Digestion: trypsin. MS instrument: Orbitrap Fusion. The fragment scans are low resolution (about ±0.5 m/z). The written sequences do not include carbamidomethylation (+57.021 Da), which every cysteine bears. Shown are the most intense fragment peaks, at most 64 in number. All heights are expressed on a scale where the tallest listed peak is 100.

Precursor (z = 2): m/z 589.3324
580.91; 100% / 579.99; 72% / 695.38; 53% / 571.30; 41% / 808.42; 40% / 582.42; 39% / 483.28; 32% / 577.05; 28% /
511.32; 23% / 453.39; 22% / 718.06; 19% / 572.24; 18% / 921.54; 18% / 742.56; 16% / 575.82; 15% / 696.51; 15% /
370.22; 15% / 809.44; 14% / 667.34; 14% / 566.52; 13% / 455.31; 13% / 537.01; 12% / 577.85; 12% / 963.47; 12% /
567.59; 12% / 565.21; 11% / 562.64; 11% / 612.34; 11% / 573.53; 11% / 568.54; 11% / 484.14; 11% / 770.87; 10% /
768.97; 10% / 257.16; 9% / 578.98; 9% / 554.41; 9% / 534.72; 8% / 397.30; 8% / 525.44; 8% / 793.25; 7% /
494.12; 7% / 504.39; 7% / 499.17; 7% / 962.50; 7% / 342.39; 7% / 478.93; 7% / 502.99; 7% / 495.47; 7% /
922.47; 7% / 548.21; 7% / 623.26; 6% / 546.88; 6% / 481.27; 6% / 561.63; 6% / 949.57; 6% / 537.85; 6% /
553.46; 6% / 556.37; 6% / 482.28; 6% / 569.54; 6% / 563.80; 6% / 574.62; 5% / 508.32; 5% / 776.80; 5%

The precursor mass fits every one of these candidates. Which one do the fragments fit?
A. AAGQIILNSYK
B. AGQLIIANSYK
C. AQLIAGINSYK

Which one? B, AGQLIIANSYK. How many b and y ions match? 5 for A, 12 for B and 5 for C.

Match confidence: 0.99
Peak labels: 257.16 b3, 370.22 b4, 397.30 y3, 455.31 a5, 483.28 b5, 484.14 b5 isotope, 511.32 y4, 525.44 y9²⁺, 579.99 prec-H2O²⁺, 582.42 y5, 667.34 b7, 695.38 y6, 696.51 y6 isotope, 808.42 y7, 809.44 y7 isotope, 921.54 y8, 922.47 y8 isotope